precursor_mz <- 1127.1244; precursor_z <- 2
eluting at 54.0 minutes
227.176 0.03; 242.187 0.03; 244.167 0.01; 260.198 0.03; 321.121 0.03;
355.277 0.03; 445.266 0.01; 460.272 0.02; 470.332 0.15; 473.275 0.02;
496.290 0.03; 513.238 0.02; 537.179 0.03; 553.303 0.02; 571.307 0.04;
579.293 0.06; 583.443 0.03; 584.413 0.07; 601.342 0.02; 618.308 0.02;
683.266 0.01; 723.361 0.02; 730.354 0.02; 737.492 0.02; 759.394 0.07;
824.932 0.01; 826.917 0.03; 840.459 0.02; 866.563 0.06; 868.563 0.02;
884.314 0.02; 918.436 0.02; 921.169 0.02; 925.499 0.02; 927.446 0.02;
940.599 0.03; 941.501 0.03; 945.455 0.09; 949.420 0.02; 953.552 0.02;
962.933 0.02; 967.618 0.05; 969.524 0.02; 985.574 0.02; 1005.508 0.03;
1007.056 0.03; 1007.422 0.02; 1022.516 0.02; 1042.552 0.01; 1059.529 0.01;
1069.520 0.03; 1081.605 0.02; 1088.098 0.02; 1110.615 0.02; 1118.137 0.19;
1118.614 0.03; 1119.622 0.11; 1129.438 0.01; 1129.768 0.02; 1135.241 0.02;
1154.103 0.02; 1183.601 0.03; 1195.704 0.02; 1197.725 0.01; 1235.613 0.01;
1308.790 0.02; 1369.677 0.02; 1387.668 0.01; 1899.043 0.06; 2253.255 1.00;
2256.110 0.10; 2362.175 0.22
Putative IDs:
- LIESQSTWLNNTPSVLILKP (probable)
PTMs: none | Chemical formula: C103H169N25O31 | Monoisotopic mass: 2252.2416 Da | Error: -3.3 ppm | Explained intensity: 53% | Backbone bonds with an ion: 9 of 19 | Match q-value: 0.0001 | Observed mass: 2252.234 Da | Order not shown by the fragments: E3-Q5, S6-T7, P13-L16, K19-P20
What each peak is:
227.176: b2
244.167: y2
470.332: y4
553.303: b5-H2O
571.307: b5
759.394: b7
866.563: y8
927.446: b8-H2O
945.455: b8
967.618: y9
1118.137: precursor-H2O^2
1118.614: precursor-NH3^2
1195.704: y11
1308.790: y12
1369.677: b12-H2O
1387.668: b12
2253.255: precursor

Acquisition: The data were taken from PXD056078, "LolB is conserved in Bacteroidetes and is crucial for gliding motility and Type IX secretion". Taxonomy: Flavobacterium johnsoniae. The enzyme used for digestion was trypsin. The mass spectrometer was timsTOF Pro.